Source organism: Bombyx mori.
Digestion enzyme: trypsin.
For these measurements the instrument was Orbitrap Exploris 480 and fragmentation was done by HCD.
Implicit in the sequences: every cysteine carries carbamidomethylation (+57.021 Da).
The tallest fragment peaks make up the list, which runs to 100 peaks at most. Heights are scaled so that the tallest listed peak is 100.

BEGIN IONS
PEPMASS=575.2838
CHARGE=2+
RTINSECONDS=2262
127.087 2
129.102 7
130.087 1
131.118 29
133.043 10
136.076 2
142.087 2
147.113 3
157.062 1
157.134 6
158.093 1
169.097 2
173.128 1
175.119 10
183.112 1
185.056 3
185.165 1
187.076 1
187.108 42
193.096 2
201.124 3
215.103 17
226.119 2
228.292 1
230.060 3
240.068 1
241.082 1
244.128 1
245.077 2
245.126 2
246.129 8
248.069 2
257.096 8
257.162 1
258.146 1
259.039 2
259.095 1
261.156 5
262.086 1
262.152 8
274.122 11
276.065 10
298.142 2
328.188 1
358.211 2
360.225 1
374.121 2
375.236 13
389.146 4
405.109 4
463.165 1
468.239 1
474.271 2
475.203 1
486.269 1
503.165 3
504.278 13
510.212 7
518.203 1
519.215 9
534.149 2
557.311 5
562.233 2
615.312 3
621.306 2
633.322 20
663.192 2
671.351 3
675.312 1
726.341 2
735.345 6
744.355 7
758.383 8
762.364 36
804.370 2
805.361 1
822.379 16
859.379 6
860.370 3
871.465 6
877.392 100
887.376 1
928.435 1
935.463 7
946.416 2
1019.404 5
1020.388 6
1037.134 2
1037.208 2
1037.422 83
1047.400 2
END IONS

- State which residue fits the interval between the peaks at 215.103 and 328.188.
  The residue mass of leucine or isoleucine (L/I) is 113.084, which matches the gap of 113.085.

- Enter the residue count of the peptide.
  Length: 10 residues.

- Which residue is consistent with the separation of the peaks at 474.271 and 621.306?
  It works out to 147.035, which fits methionine (M) with oxidation (residue mass 147.035).

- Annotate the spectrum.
  - 147.113: y1
- 261.156: y2
- 360.225: y3
- 474.271: y4
- 621.306: y5
- 735.345: y6
- 822.379: y7
- 935.463: y8
- 468.239: y8^2
- 215.103: b2
- 328.188: b3
- 129.102: y1-H2O
- 130.087: y1-NH3
- 244.128: y2-NH3
- 671.351: y6-CH4SO
- 758.383: y7-CH4SO
- 804.370: y7-H2O
- 805.361: y7-NH3
- 871.465: y8-CH4SO
- 726.341: b7-CH4SO
- 187.108: a2

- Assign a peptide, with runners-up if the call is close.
  1) DVLSNM(ox)NVNK [0.99]
Further peaks fit a co-eluting peptide: ICDEEELSR/2 at m/z 575.76, with y1 175.119, y2 262.152, b2 274.122, y3 375.236, y4 504.278, y5 633.322, y6 762.364, y7 877.392, y8 1037.422